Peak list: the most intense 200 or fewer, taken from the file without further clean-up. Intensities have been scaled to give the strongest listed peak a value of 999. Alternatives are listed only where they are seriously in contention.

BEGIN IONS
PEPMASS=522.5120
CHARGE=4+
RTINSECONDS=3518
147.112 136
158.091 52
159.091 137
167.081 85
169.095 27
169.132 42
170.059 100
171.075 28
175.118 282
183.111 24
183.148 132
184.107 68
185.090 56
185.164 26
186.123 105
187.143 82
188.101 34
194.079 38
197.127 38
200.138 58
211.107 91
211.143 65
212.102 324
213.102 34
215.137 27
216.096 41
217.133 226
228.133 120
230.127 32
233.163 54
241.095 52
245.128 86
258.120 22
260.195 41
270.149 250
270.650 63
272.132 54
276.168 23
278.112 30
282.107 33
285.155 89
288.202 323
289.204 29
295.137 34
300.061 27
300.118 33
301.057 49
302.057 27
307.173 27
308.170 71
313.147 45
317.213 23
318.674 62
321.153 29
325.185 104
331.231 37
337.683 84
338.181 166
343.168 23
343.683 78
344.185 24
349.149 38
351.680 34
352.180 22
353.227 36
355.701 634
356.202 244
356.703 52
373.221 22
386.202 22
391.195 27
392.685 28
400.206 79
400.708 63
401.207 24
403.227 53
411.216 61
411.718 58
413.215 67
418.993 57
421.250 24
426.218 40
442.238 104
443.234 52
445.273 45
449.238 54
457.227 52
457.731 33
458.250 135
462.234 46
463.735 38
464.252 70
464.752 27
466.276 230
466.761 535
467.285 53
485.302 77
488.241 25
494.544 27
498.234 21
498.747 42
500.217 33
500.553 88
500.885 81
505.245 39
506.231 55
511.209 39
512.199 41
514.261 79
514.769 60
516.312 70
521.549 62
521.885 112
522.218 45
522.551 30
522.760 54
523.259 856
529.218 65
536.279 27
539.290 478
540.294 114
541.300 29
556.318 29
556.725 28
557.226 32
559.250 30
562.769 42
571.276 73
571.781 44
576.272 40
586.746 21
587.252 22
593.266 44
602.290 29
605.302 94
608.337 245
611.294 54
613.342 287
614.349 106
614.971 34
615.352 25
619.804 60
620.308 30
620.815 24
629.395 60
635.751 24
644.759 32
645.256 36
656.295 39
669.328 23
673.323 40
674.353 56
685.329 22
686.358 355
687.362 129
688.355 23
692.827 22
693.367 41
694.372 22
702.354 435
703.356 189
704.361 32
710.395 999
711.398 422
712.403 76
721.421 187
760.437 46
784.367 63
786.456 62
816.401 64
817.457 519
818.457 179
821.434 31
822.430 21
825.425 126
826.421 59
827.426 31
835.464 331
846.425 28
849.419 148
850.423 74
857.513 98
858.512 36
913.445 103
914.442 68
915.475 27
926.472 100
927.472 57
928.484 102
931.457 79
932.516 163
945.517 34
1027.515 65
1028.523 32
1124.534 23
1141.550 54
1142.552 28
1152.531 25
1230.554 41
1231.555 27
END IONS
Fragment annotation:
| m/z | ion |
|---|---|
| 175.118 | y1 |
| 338.181 | y2 |
| 466.276 | y3 |
| 613.342 | y4 |
| 307.173 | y4++ |
| 710.395 | y5 |
| 355.701 | y5++ |
| 825.425 | y6 |
| 413.215 | y6++ |
| 926.472 | y7 |
| 463.735 | y7++ |
| 1027.515 | y8 |
| 514.261 | y8++ |
| 1141.550 | y9 |
| 571.276 | y9++ |
| 619.804 | y10++ |
| 506.231 | y12+++ |
| 614.971 | y15+++ |
| 245.128 | b2 |
| 686.358 | b6 |
| 343.683 | b6++ |
| 849.419 | b7 |
| 158.091 | y1-NH3 |
| 321.153 | y2-NH3 |
| 693.367 | y5-NH3 |
| 1124.534 | y9-NH3 |
| 562.769 | y9-NH3++ |
| 611.294 | y10-NH3++ |
| 692.827 | y11-NH3++ |
| 913.445 | y15-NH3++ |
| 669.328 | b6-NH3 |
| 217.133 | a2 |
| 295.137 | int. PNT-H2O |
| 313.147 | int. PNT |
| 343.168 | int. RAD |
| 353.227 | int. PVR |
| 373.221 | int. PFK |
| 442.238 | int. VRAD |
| 529.218 | int. PNTTD |
| 539.290 | int. PVRAD |
| 702.354 | int. PVRADY |
| 344.185 | b6++ isotope |
| 356.202 | y5++ isotope |
| 356.703 | y5++ 2nd isotope |
| 540.294 | int. PVRAD isotope |
| 541.300 | int. PVRAD 2nd isotope |
| 571.781 | y9++ isotope |
| 614.349 | y4 isotope |
| 615.352 | y4 2nd isotope |
| 620.308 | y10++ isotope |
| 620.815 | y10++ 2nd isotope |
| 687.362 | b6 isotope |
| 694.372 | y5-NH3 isotope |
| 703.356 | int. PVRADY isotope |
| 704.361 | int. PVRADY 2nd isotope |
| 711.398 | y5 isotope |
| 712.403 | y5 2nd isotope |
| 826.421 | y6 isotope |
| 827.426 | y6 2nd isotope |
| 850.423 | b7 isotope |
| 927.472 | y7 isotope |
| 1028.523 | y8 isotope |
| 1142.552 | y9 isotope |
Call: FPVRADYPNTTDPFKYR (very high, 99%)
Modifications: none; Formula: C97H139N25O27; Calculated monoisotopic mass: 2086.0272 Da; Precursor mass error: -4.0 ppm; Protein: Cyanate hydratase (cynS, A0A0K2GAS4); Residues: 70-86
Likely also present: LPNIYNALK, charge 2, m/z 523.30; its peaks: y1 147.112, b2 211.143, y2 260.195, b3 325.185, y3 331.231, y4 445.273, y5 608.337, y6 721.421, y7 835.464, y8 932.516

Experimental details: Organism: Nitrospira moscoviensis. Sample details: run type: fraction series; strain: M-1; genome: NZ_CP011801.1; material: cells; medium: NOB mineral salts medium with nitrite; setting: membrane bioreactor, steady state; extract: soluble protein fraction, high pH reversed-phase fractionated; fraction: high pH fraction 6. Digestion enzyme: trypsin. The experiment used Q Exactive as its mass spectrometer.